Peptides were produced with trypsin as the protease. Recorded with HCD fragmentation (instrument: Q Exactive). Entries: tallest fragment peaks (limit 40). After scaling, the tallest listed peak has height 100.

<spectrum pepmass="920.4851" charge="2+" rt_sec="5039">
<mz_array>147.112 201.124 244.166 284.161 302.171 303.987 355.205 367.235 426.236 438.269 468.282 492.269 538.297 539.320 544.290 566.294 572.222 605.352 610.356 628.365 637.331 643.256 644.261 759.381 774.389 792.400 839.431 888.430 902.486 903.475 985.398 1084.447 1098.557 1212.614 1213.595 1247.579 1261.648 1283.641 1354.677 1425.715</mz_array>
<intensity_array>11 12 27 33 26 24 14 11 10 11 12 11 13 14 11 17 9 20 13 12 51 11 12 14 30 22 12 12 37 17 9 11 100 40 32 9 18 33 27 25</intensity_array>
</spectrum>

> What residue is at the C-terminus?
Lysine [K].

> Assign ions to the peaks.
mz,ion
147.112,y1
201.124,int. SI
244.166,y2
284.161,b3-H2O
302.171,b3
468.282,b5-H2O
539.320,b6-H2O
544.290,y4
610.356,b7-H2O
628.365,b7
759.381,y6
888.430,y7
1098.557,y9
1212.614,y10
1283.641,y11
1354.677,y12
1425.715,y13

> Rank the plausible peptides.
* TSILAAANPIESQWNPK (prob. 0.99)